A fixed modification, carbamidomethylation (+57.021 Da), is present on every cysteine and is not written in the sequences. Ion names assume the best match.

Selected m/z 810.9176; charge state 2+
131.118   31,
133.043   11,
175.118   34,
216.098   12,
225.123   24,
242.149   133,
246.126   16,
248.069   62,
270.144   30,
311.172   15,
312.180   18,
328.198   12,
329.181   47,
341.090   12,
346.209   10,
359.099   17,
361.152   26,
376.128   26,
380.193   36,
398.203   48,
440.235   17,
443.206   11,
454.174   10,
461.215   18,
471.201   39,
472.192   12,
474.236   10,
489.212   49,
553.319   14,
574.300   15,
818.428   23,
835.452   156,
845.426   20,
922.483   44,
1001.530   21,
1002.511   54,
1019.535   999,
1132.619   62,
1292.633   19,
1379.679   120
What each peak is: 133.043 [C(cam) immonium], 175.118 [y1], 216.098 [internal QS], 225.123 [b2-NH3], 242.149 [b2], 248.069 [internal SC], 311.172 [b3-H2O], 312.180 [y2], 329.181 [b3], 361.152 [internal SCI], 376.128 [internal QSC], 440.235 [y3], 461.215 [a4], 471.201 [b4-H2O], 489.212 [b4], 553.319 [y4], 818.428 [y7-NH3], 835.452 [y7], 922.483 [y8], 1001.530 [y9-H2O], 1002.511 [y9-NH3], 1019.535 [y9], 1132.619 [y10], 1379.679 [y12]
Peptide matches:
1) IQSCIPSPGQLQHR - high, 99%
Modifications: only the fixed ones
Formula: C68H113N23O21S
Matched intensity: 87%
Bond coverage: 10 of 13
Neutral mass: 1619.821 Da
Residues whose order the peaks leave open: I1-Q2, P8-Q10

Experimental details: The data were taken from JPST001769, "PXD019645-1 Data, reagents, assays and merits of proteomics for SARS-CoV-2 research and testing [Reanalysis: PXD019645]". Cleavage enzyme: trypsin. Tandem mass spectra were obtained on Orbitrap Fusion Lumos.